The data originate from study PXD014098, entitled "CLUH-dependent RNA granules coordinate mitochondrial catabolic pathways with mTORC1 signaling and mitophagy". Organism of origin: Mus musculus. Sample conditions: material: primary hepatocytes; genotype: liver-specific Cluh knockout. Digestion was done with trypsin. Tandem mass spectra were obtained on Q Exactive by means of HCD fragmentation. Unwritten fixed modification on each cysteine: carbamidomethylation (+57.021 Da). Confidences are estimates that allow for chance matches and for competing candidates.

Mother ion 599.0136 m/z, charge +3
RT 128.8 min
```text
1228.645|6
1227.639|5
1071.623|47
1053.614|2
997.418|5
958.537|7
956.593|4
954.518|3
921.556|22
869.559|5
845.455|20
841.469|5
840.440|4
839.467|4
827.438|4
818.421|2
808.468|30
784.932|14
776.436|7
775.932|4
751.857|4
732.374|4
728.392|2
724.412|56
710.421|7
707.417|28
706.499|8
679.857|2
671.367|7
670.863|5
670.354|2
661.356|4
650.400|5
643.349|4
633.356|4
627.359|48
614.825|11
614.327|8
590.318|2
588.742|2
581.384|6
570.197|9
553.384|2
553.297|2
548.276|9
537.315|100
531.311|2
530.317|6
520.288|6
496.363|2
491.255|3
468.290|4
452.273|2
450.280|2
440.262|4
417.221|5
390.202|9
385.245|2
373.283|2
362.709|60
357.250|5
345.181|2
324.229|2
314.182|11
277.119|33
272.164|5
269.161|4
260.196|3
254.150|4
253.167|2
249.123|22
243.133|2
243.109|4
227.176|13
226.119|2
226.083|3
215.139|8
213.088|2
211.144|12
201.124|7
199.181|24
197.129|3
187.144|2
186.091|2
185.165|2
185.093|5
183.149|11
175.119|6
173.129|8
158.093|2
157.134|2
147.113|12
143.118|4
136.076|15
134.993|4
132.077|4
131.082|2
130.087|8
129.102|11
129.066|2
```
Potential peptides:
1) ILIRPLYSN(+0.98)PPLNGAR: 0.99
Mods: deamidation on N9 | Formula: C82H135N23O22 | Theoretical neutral mass: 1794.0152 Da | Intensity explained: 37% | Bond coverage: 11 of 15 | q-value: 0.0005 | Organism: Mus musculus | Precursor neutral mass: 1794.019 Da
Peak labels:
* 136.076 = Y immonium
* 158.093 = y1-NH3
* 175.119 = y1
* 199.181 = a2
* 227.176 = b2
* 243.109 = int. NGA
* 314.182 = y6^2
* 362.709 = y7^2
* 417.221 = y4
* 496.363 = b4
* 627.359 = y6
* 706.499 = b6
* 724.412 = y7
* 728.392 = y13^2
* 775.932 = y14-H2O^2
* 776.436 = y14-H2O^2 iso1
* 784.932 = y14^2
* 841.469 = y15^2
* 869.559 = b7
* 956.593 = b8
* 1053.614 = b9-H2O
* 1071.623 = b9